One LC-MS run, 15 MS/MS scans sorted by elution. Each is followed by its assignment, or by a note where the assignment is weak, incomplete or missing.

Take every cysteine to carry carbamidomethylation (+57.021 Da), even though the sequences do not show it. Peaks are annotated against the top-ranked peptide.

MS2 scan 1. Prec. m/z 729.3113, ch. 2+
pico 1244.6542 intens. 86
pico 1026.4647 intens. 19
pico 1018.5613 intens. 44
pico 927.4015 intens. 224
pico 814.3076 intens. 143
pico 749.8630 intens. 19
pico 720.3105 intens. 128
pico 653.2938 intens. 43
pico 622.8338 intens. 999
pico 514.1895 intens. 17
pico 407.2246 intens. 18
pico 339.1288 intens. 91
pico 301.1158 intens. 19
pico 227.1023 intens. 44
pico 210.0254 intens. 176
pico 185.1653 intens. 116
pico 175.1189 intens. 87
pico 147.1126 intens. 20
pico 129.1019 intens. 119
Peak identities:
  175.1189 y1+ +R
  814.3076 y7+
  927.4015 y8+ +L
  1026.4647 y9+ +V
  301.1158 b3+ +QGD
  514.1895 b5-NH3+
  720.3105 precursor-H2O++
ID: QGDMVLCGSN[Deamidated]YGR
Certainty: 80%

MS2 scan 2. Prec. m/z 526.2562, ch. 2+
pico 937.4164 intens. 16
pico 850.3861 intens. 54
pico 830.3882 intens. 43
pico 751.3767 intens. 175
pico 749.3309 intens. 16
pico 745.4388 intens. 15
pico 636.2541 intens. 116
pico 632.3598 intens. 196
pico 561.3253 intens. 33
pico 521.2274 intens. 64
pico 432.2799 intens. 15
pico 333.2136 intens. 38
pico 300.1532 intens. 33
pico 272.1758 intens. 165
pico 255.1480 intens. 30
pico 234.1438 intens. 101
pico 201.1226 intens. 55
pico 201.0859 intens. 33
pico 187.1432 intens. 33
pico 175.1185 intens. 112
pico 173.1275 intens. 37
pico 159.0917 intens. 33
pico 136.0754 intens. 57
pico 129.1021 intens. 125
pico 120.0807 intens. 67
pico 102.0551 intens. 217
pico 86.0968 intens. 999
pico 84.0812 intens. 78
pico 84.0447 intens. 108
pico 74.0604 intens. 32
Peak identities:
  175.1185 y1+ +R
  521.2274 y3+ +WC
  636.2541 y4+ +D
  749.3309 y5+ +L
  850.3861 y6+ +T
  937.4164 y7+ +S
  201.1226 b2+ +LS
  173.1275 a2+
  74.0604 imm T
  86.0968 imm L/I
  159.0917 imm W
ID: LSTLDWCR with an M+1 precursor
Certainty: 99%

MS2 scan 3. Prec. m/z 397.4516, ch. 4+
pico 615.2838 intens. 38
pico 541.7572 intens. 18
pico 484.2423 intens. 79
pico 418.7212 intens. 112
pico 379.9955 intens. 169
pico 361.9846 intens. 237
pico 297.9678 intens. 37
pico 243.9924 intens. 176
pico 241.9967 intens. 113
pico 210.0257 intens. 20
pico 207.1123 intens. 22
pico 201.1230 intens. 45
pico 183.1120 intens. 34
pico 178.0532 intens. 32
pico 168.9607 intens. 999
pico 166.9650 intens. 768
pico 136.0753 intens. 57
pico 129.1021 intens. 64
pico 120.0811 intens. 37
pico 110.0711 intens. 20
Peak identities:
  418.7212 y7++
  484.2423 y8++ +M
  541.7572 y9++ +D
  615.2838 y10++ +F
  201.1230 a2+
  120.0811 imm F
  136.0753 imm Y
ID: DIKFDMGRVEGYR with an M+1 precursor
Certainty: 90%

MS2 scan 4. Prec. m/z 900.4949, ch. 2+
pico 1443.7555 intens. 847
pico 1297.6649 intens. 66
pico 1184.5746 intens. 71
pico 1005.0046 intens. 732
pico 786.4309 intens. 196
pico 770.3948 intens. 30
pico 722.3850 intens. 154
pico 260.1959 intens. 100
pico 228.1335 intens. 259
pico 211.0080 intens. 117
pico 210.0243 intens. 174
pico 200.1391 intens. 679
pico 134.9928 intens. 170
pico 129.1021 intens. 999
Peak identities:
  260.1959 y2+ +IK
  1443.7555 y13+
  722.3850 y13++
  786.4309 y14++ +K
  228.1335 b2+ +NI
  1184.5746 b11+
  1297.6649 b12+ +L
  770.3948 b14++ +IE
  129.1021 y1-H2O+
  200.1391 a2+
ID: NIKPFGGHEFGLIEIK with an M+1 precursor
Certainty: 90%

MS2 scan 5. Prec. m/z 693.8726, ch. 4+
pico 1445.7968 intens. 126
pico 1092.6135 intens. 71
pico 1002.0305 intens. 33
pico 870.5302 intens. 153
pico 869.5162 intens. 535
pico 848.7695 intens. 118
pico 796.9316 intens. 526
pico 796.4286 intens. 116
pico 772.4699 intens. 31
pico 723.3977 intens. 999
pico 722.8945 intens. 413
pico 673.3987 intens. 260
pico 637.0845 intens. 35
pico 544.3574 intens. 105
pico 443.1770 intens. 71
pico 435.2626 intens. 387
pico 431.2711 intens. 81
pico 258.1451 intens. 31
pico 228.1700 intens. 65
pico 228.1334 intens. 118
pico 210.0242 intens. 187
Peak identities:
  431.2711 y4+
  544.3574 y5+ +I
  673.3987 y6+ +E
  772.4699 y7+ +V
  869.5162 y8+ +P
  435.2626 y8++
  1002.0305 y19++
  848.7695 y24+++
  228.1700 b2+ +VK
  443.1770 PSEE internal
ID: VKPSEEVAAWGSFKADSIPVEIAGKR with an M+1 precursor
Certainty: 90%

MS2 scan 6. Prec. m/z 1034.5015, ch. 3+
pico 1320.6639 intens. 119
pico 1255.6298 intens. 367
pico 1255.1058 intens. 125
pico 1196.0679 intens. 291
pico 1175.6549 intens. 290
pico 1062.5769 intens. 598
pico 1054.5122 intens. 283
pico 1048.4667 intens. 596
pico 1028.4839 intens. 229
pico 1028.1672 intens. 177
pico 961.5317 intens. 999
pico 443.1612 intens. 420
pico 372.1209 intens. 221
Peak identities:
  961.5317 y9+
  1062.5769 y10+ +T
  1175.6549 y11+ +L
  1320.6639 y25++
  372.1209 b3-NH3+
  443.1612 b4-NH3+
  1028.1672 precursor-NH3+++
ID: QMEAMGCDSVAIKDM[Oxidation]AGLLTPFATGELVK with an M+2 precursor
Certainty: 45%
Competing matches: QMEAM[Oxidation]GCDSVAIKDMAGLLTPFATGELVK with an M+2 precursor 10%

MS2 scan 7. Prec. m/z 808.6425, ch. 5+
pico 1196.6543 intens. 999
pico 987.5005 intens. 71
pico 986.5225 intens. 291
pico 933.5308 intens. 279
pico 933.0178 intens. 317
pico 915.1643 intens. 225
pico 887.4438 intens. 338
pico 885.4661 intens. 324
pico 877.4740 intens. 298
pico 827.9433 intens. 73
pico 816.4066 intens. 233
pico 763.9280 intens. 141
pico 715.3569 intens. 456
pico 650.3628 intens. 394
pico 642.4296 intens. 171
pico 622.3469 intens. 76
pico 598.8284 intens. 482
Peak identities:
  715.3569 y6+
  816.4066 y7+ +T
  887.4438 y8+ +A
  986.5225 y9+ +V
  1196.6543 y11+ +PL
  598.8284 y11++
  933.5308 y17++
  877.4740 b23+++
  915.1643 b24+++ +L
ID: IDRLSVVSNKFINTMTQKPTVEQLVPLVATPDQDLK with an M+1 precursor
Certainty: 30%
Competing matches: IDRLSVVSNKFIN[Deamidated]TMTQKPTVEQLVPLVATPDQDLK 10%; IDRLSVVSN[Deamidated]KFINTMTQKPTVEQLVPLVATPDQDLK 10%

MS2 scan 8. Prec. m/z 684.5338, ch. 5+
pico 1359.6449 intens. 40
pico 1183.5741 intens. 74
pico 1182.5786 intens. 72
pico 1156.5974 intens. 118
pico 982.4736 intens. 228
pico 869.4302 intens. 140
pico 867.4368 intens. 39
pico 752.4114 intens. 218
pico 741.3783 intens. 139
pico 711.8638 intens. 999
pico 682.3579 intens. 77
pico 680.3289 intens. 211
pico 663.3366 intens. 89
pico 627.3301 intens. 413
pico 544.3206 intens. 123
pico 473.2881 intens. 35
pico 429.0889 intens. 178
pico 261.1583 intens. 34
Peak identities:
  741.3783 y6+
  869.4302 y7+ +Q
  663.3366 y12++
  711.8638 y13++ +P
  261.1583 b2+ +LF
  1359.6449 b11+
  680.3289 b11++
  867.4368 b14++ +FLN
ID: LFQWYHEGLNAFLNTCPTGNALQHQFGPR with an M+2 precursor
Certainty: 85%

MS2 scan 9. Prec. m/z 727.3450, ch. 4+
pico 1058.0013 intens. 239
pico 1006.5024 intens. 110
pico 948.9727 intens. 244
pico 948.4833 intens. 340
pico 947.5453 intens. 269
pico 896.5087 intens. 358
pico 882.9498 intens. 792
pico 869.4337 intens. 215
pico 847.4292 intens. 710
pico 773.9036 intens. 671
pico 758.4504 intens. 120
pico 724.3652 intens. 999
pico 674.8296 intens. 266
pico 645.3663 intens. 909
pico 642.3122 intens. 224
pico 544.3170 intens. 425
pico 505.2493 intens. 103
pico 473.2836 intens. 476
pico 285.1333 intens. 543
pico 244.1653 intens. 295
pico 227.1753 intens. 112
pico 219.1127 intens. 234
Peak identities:
  505.2493 y4+
  642.3122 y5+ +H
  869.4337 y7+ +QV
  1006.5024 y8+ +H
  674.8296 y11++ +DNL
  724.3652 y12++ +V
  773.9036 y13++ +V
  847.4292 y14++ +F
  882.9498 y15++ +A
  948.4833 y16++ +M
  219.1127 b2+ +FA
ID: FAGETGDLSMMAFVVDNLHQVHGCLR with an M+2 precursor
Certainty: 90%

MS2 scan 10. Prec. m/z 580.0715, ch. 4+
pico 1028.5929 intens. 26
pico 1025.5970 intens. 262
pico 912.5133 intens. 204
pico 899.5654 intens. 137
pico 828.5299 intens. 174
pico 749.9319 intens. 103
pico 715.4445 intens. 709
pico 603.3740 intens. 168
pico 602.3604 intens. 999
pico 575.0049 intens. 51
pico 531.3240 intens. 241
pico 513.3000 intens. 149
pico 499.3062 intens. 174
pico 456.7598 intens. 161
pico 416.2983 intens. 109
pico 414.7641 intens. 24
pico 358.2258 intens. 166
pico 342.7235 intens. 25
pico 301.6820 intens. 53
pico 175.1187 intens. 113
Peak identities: nothing assigned
ID: not identified

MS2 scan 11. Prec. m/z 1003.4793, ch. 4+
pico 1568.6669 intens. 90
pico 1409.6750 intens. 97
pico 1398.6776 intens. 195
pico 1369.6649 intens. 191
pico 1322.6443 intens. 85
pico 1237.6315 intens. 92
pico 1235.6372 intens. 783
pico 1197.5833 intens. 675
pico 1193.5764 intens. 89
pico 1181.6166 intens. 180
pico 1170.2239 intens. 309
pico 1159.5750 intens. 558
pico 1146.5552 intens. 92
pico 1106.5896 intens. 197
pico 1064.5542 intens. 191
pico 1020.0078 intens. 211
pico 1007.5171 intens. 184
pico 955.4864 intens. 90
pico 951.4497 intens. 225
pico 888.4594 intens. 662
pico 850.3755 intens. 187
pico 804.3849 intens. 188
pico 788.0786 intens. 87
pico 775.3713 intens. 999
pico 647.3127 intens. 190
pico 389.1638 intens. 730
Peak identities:
  804.3849 y6+
  951.4497 y7+ +F
  1064.5542 y8+ +L
  1193.5764 y9+ +E
  1568.6669 y12+ +DEM
  850.3755 y13++ +M
  389.1638 b3+ +MAW
ID: MAWLAAGEAPGKVEKVDAAELATMDEMELFYDHLEK with an M+2 precursor
Certainty: 60%

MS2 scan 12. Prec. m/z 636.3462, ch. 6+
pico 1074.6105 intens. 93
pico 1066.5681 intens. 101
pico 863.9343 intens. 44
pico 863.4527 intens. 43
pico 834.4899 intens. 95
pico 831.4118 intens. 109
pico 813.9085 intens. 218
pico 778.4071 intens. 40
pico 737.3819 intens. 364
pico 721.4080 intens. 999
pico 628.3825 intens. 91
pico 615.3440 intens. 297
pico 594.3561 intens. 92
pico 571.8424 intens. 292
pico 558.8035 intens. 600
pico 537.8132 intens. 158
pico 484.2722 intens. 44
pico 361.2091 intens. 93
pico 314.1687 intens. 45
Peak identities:
  721.4080 y7+
  361.2091 y7++
  834.4899 y8+ +L
  1066.5681 y10+ +TM
  484.2722 b5+
  314.1687 LAE internal
ID: AVLAELAELGGQISPSPKDAAANSELVITMLPAAAHVR with an M+2 precursor
Certainty: 55%

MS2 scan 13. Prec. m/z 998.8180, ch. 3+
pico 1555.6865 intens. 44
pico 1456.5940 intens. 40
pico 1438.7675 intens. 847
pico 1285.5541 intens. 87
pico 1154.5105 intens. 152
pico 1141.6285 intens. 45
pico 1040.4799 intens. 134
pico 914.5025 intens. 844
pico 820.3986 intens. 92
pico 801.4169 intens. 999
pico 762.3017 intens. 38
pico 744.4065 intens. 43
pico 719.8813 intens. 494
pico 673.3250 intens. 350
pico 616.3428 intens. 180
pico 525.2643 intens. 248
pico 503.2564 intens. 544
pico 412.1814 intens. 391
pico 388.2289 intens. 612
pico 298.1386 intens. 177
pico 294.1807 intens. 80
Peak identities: nothing assigned
ID: no reliable match

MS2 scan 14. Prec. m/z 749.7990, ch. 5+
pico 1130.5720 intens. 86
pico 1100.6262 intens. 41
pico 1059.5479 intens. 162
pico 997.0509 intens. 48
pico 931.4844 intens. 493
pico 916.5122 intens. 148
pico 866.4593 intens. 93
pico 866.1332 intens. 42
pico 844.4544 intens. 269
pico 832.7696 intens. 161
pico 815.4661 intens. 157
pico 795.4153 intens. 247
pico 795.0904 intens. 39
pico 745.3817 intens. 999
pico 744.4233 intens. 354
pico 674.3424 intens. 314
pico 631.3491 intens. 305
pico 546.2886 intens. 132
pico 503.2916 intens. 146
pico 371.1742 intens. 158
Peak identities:
  546.2886 y4+
  674.3424 y5+ +Q
  745.3817 y6+ +A
  844.4544 y7+ +V
  931.4844 y8+ +S
  1059.5479 y9+ +Q
  1130.5720 y10+ +A
ID: QMGVPVHINIEEIRKPELDGM[Oxidation]LVAQSVAQQ[Deamidated]LER
Certainty: 30%
Competing matches: QM[Oxidation]GVPVHINIEEIRKPELDGMLVAQSVAQQ[Deamidated]LER 25%

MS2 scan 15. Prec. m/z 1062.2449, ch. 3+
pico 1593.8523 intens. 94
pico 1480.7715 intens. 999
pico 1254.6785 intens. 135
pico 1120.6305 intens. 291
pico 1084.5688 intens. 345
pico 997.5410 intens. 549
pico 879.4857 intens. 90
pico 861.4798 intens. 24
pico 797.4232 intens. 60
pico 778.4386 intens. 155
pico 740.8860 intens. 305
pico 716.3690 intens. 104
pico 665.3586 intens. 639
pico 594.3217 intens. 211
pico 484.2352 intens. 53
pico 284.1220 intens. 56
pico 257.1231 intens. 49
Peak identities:
  716.3690 y6+
  997.5410 y9+ +PAI
  1084.5688 y10+ +S
  1254.6785 y12+ +GL
  1480.7715 y14+ +PE
  740.8860 y14++
  1593.8523 y15+ +L
  797.4232 y15++
  594.3217 b5+
  665.3586 b6+ +A
  778.4386 b7+ +L
  879.4857 b8+ +T
  1120.6305 b10+ +QL
  861.4798 b8-H2O+
  257.1231 QQ internal
  284.1220 PEG internal
  484.2352 PEGLS internal
ID: Q[Ammonia-loss]LIQQALTQLVTDGVLPEGLSPAIQVENAR
Certainty: 10%
Competing matches: QLIQ[Ammonia-loss]QALTQLVTDGVLPEGLSPAIQVENAR 10%; QLIQQ[Ammonia-loss]ALTQLVTDGVLPEGLSPAIQVENAR 10%

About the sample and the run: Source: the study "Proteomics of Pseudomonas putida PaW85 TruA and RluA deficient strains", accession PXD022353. Organism(s): Pseudomonas putida KT2440. The sample: strain: PaW85 (KT2440 isogenic); material: whole cells; genotype: rluA deletion; medium: M9 glucose + casamino acids; time: mid-log phase. Protease: trypsin. MS/MS acquired on LTQ Orbitrap XL.